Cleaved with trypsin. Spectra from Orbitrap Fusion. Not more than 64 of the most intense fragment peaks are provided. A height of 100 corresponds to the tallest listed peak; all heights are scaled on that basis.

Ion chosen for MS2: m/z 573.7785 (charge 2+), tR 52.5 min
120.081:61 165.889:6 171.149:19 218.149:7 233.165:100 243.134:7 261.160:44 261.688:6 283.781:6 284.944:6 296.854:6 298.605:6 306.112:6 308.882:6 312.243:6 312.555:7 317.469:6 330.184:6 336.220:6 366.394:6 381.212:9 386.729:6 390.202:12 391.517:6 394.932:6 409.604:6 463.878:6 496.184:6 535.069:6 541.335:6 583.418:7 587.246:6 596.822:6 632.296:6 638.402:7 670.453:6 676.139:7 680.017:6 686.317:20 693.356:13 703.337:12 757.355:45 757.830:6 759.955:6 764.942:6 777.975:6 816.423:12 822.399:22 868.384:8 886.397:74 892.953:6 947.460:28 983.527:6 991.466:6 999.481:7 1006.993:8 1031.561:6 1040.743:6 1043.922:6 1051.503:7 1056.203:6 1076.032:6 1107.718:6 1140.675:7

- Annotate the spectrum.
  218.15	y2 +AK
381.21	y3 +Y
686.32	y6 +SM(ox)A
757.36	y7 +A
886.40	y8 +E
999.48	y9 +L
261.16	b2 +FL
390.20	b3 +E
693.36	y7-64
822.40	y8-64
868.38	y8-18
233.17	a2
243.13	LE internal
306.11	ASM(ox) internal
120.08	imm(F)

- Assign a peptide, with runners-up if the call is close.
  FLEASM(ox)AYAK
Confidence: very strong

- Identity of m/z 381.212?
  m/z: 381.212 | Ion: y3 | Description: the last 3 residues (YAK), charge 1+

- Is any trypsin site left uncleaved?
  No site was missed.

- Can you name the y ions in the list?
  y2, y3, y6, y7, y8 and y9.